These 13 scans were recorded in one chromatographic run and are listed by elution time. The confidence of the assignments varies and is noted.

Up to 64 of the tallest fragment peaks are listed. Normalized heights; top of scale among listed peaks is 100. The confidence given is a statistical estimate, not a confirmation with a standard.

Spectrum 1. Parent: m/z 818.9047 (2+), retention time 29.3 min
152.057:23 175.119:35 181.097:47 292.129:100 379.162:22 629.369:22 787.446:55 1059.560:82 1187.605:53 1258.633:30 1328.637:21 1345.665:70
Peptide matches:
  YQSAQGNTGTAAQIAR	0.90
Modifications: none
Calculated monoisotopic mass: 1635.7965 Da
Precursor error: -1.0 ppm
Protein match: ABC transporter, periplasmic substrate-binding protein (Rmet_1211, Q1LP29)
Specificity: one end was not made by the enzyme
Ions assigned: 175.119 = y1, 292.129 = b2, 379.162 = b3, 629.369 = y6, 787.446 = y8, 1059.560 = y11, 1187.605 = y12, 1258.633 = y13, 1328.637 = y14-NH3, 1345.665 = y14

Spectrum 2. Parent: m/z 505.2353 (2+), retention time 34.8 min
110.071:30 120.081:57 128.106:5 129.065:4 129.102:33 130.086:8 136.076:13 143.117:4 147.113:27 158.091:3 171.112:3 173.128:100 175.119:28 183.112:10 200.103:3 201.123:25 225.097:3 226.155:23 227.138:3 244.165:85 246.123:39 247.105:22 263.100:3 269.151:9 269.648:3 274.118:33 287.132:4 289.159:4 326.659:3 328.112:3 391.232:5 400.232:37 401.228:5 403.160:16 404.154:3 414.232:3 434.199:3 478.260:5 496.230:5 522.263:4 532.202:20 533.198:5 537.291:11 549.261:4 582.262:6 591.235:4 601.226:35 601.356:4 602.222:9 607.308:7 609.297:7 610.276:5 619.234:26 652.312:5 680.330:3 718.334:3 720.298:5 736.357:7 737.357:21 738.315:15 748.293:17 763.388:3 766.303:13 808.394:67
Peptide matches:
  QYE[-18.0106]ESFPK	0.40
Ions assigned: 120.081 = imm F, 129.102 = y1-H2O, 130.086 = y1-NH3, 136.076 = imm Y, 147.113 = y1, 226.155 = y2-H2O, 227.138 = y2-NH3, 244.165 = y2, 274.118 = b2-H2O, 328.112 = internal E[-18.0106]ES, 391.232 = y3, 403.160 = b3, 478.260 = y4, 496.230 = p-H2O^2, 532.202 = b4, 591.235 = a5, 601.226 = b5-H2O, 607.308 = y5, 619.234 = b5, 718.334 = y6, 748.293 = b6-H2O, 766.303 = b6

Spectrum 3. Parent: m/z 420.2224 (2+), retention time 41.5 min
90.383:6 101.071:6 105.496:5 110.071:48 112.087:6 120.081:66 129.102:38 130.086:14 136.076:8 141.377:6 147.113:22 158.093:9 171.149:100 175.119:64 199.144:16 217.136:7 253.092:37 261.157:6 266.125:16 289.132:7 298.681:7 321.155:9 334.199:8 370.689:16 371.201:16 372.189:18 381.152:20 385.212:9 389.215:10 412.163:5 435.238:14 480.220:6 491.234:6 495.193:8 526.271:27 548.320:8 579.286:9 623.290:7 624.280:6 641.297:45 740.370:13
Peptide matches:
  VVDHQNK	0.99
Modifications: none
Calculated monoisotopic mass: 838.4297 Da
Precursor error: +0.6 ppm
Protein match: ABC-type transporter, periplasmic component possible urea/short-chain amide ABC transporter up with Au (Rmet_1640, Q1LMV3)
Specificity: one end was not made by the enzyme
Ions assigned: 101.071 = imm Q, 110.071 = imm H, 129.102 = y1-H2O, 130.086 = y1-NH3, 147.113 = y1, 171.149 = a2, 199.144 = b2, 253.092 = internal DH, 261.157 = y2, 266.125 = internal HQ, 321.155 = y5^2, 370.689 = y6^2, 371.201 = y3-H2O, 372.189 = y3-NH3, 381.152 = internal DHQ, 389.215 = y3, 480.220 = internal VDHQ, 495.193 = internal DHQN, 526.271 = y4, 579.286 = b5, 623.290 = y5-H2O, 624.280 = y5-NH3, 641.297 = y5, 740.370 = y6

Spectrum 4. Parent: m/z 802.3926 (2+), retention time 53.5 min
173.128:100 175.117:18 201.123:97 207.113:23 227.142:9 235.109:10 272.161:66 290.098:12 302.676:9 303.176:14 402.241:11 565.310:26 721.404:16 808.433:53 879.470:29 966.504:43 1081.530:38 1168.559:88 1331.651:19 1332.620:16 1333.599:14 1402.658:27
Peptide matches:
  SIAYSDSASGVYVQR at M+1	0.99
Modifications: none
Calculated monoisotopic mass: 1601.7686 Da
Protein match: ABC transporter (Rmet_3890, Q1LGG8)
Ions assigned: 173.128 = a2, 175.117 = y1, 201.123 = b2, 207.113 = internal AY-CO, 235.109 = internal AY, 272.161 = b3, 290.098 = internal SDS, 303.176 = y2, 402.241 = y3, 565.310 = y4, 721.404 = y6, 808.433 = y7, 879.470 = y8, 966.504 = y9, 1081.530 = y10, 1168.559 = y11, 1402.658 = y13

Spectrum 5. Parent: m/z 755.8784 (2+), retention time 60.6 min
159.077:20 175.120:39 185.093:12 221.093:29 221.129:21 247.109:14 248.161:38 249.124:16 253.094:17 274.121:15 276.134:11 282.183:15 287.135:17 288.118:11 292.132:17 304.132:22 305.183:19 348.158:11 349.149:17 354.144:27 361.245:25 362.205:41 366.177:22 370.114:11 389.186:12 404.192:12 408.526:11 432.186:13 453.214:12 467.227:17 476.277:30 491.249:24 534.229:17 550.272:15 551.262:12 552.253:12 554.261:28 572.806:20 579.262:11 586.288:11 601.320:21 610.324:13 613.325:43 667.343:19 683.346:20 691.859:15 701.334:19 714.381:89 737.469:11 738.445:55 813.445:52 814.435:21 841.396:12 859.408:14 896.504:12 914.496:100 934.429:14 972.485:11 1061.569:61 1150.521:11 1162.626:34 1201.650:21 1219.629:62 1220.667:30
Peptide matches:
  GAYGTFTVTHDITK	0.99
Modifications: none
Calculated monoisotopic mass: 1509.7464 Da
Precursor error: -2.7 ppm
Protein match: catalase (katA, Q1LBL8)
Specificity: one end was not made by the enzyme
Ions assigned: 159.077 = internal GT, 221.093 = internal YG, 221.129 = internal TF-CO, 248.161 = y2, 249.124 = internal TF, 253.094 = internal HD, 274.121 = b3-H2O, 292.132 = b3, 349.149 = b4, 354.144 = internal THD, 361.245 = y3, 366.177 = internal HDI, 432.186 = b5-H2O, 453.214 = internal VTHD, 467.227 = internal THDI, 476.277 = y4, 572.806 = y10-H2O^2, 579.262 = b6-H2O, 601.320 = y11-H2O^2, 610.324 = y11^2, 613.325 = y5, 683.346 = y12-NH3^2, 691.859 = y12^2, 714.381 = y6, 813.445 = y7, 914.496 = y8, 1061.569 = y9, 1150.521 = b11, 1162.626 = y10, 1219.629 = y11

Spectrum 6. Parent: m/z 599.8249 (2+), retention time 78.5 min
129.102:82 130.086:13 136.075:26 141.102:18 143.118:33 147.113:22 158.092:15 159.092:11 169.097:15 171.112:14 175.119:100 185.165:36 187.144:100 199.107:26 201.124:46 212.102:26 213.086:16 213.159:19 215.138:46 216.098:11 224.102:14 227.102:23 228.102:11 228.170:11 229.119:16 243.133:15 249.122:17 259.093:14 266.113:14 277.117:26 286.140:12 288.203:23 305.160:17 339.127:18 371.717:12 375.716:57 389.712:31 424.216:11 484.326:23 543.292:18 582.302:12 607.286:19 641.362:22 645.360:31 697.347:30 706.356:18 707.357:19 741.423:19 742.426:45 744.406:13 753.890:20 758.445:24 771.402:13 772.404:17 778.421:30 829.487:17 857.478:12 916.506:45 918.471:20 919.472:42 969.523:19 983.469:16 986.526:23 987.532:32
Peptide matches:
  NPASAILEIDR	0.99
Modifications: none
Calculated monoisotopic mass: 1197.6354 Da
Precursor error: -0.1 ppm
Protein match: Aspartate-semialdehyde dehydrogenase (asd, Q1LKH8)
Specificity: one end was not made by the enzyme
Ions assigned: 158.092 = y1-NH3, 175.119 = y1, 212.102 = b2, 266.113 = b3-NH3, 645.360 = y5, 741.423 = y6-NH3, 758.445 = y6, 778.421 = b8-H2O, 829.487 = y7, 916.506 = y8, 969.523 = y9-H2O, 987.532 = y9

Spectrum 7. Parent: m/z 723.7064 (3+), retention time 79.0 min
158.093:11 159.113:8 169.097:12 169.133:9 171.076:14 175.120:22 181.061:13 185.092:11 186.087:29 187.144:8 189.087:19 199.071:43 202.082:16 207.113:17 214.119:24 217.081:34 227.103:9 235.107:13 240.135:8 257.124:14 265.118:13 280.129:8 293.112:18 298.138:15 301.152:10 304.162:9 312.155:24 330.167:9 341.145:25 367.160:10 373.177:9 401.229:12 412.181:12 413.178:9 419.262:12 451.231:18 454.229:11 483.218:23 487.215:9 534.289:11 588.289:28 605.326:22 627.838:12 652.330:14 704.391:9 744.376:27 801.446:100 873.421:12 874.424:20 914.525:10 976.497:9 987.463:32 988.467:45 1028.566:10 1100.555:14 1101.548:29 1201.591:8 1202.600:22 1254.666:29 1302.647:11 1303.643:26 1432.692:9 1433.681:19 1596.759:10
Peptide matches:
  ESIVNSGLDPENLPVADK[+57.0215]SK	0.65
  ESIVNSGLDPENLPVADKSK[+57.0215]	0.05
The fragments leave the site open.
Ions assigned (best match): 189.087 = a2, 199.071 = b2-H2O, 217.081 = b2, 301.152 = internal VNS, 312.155 = b3-H2O, 330.167 = b3, 341.145 = internal PEN, 401.229 = y7^2, 419.262 = y3, 454.229 = internal PENL, 534.289 = y4, 605.326 = y5, 627.838 = y11^2, 704.391 = y6, 801.446 = y7, 914.525 = y8, 1028.566 = y9, 1254.666 = y11

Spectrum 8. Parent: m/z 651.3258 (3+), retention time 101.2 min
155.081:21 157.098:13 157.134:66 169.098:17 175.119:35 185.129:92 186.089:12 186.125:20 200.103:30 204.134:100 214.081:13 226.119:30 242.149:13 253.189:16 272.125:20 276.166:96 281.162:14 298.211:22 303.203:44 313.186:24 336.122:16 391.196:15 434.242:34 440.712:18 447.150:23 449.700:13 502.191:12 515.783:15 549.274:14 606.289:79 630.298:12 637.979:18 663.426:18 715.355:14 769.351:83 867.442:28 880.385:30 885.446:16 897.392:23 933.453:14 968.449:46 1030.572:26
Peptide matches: not identified

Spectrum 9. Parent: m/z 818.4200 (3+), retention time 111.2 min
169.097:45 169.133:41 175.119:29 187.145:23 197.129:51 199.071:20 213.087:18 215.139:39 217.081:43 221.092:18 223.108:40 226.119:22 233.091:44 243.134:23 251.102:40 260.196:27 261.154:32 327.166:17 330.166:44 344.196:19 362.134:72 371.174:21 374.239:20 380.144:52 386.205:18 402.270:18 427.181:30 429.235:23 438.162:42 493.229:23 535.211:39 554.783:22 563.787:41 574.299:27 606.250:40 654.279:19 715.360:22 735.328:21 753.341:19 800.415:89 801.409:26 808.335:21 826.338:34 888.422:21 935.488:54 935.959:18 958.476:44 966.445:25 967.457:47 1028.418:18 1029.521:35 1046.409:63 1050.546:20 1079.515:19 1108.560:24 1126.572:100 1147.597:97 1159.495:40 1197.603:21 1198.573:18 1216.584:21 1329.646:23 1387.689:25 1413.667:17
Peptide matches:
  YSELVSEIKQEPN[+0.9840]YDAALAALK	0.80
Ions assigned: 223.108 = a2, 233.091 = b2-H2O, 251.102 = b2, 260.196 = y2, 330.166 = internal SEL, 362.134 = b3-H2O, 380.144 = b3, 386.205 = internal KQE, 402.270 = y4, 429.235 = internal SELV, 493.229 = b4, 574.299 = y11^2, 1050.546 = y10, 1147.597 = y11

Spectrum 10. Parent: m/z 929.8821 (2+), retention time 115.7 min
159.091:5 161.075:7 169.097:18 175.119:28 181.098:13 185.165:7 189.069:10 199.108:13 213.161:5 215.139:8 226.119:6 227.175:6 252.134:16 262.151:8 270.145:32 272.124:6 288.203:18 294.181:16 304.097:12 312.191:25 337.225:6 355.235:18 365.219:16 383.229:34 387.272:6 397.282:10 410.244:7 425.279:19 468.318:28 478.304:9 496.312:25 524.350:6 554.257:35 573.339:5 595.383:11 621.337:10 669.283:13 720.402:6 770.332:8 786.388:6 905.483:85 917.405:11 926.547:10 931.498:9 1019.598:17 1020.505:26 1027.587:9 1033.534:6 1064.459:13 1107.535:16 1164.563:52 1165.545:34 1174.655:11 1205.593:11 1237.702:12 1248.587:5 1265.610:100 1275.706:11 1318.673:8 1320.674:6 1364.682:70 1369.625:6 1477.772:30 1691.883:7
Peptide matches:
  GMDADGFTFFTN[+0.9840]YESR	0.90
Modifications: deamidation on N12
Calculated monoisotopic mass: 1857.7516 Da
Precursor error: -1.0 ppm
Protein match: Pyridoxine/pyridoxamine 5'-phosphate oxidase (pdxH, Q1LK07)
Ions assigned: 161.075 = a2, 175.119 = y1, 189.069 = b2, 262.151 = y2, 304.097 = b3, 554.257 = y4, 669.283 = y5, 770.332 = y6, 917.405 = y7, 1064.459 = y8

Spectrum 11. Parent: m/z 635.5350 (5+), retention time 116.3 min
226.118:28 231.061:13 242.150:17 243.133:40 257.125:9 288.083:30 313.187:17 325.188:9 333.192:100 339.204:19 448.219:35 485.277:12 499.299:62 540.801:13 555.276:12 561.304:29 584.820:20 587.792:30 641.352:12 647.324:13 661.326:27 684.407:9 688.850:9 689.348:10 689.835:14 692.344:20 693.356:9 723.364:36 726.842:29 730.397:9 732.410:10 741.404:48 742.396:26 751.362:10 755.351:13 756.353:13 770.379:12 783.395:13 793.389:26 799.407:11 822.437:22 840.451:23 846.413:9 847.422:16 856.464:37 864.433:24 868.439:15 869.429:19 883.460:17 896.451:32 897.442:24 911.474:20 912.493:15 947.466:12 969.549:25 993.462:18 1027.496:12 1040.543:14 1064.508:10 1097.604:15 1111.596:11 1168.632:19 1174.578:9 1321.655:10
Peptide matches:
  KKPVEFGSADDFMLQQAIAQLDGK[+57.0215]PVQR	0.35
Ions assigned: 313.187 = internal QAI, 325.188 = internal PVQ, 485.277 = y8^2, 499.299 = y4, 540.801 = y9-NH3^2, 584.820 = y10^2, 587.792 = b11^2, 661.326 = b12^2, 684.407 = y5, 726.842 = b13^2, 732.410 = y13-NH3^2, 783.395 = b14^2, 847.422 = b15^2, 856.464 = y7, 969.549 = y8, 1097.604 = y9, 1168.632 = y10, 1174.578 = b11, 1321.655 = b12

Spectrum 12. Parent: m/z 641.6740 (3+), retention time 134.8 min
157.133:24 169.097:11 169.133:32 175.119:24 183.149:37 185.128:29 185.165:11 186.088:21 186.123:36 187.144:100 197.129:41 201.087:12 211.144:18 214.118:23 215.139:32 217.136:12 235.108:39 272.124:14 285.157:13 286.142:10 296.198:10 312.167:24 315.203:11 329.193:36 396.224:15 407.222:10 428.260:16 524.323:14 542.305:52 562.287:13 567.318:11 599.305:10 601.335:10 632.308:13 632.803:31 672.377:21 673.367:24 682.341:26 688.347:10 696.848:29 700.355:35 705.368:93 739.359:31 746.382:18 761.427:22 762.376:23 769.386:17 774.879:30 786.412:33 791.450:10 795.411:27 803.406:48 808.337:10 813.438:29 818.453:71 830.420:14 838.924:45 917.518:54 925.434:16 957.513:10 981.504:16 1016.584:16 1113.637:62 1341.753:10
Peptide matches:
  ALLPVIQDFYAENTATR at M+1	0.70
Ions assigned: 157.133 = a2, 175.119 = y1, 185.128 = b2, 329.193 = y3-H2O, 562.287 = y5, 762.376 = y7, 925.434 = y8

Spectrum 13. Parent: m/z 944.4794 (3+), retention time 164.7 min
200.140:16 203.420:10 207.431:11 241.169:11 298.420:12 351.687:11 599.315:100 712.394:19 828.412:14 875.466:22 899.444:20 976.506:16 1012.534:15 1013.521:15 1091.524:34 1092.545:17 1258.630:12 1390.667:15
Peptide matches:
  DKGELGEVAIMNLADALDTYIPTPER	0.90
Modifications: none
Calculated monoisotopic mass: 2830.4059 Da
Precursor error: +3.7 ppm
Protein match: Elongation factor Tu (tuf1, Q1LI13)
Specificity: one end was not made by the enzyme
Ions assigned: 599.315 = y5, 712.394 = y6, 828.412 = b8, 875.466 = y7, 899.444 = b9, 976.506 = y8, 1012.534 = b10, 1091.524 = y9, 1258.630 = y11-NH3, 1390.667 = y12

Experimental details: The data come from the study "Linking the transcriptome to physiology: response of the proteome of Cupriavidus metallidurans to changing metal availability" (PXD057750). Source organism: Cupriavidus metallidurans CH34. Cupriavidus metallidurans CH34 and its plasmid-free derivative AE104 were challenged with a toxic metal mix or starved of metals with EDTA and compared with untreated controls. Label-free bottom-up proteomics measured the proteome changes after 3 hours (1.5 cell duplications), in soluble and membrane fractions. Experimental condition: medium: Tris-buffered mineral salt medium with sodium gluconate. The digesting enzyme was trypsin. Which instrument and fragmentation? Orbitrap Exploris 480 and HCD.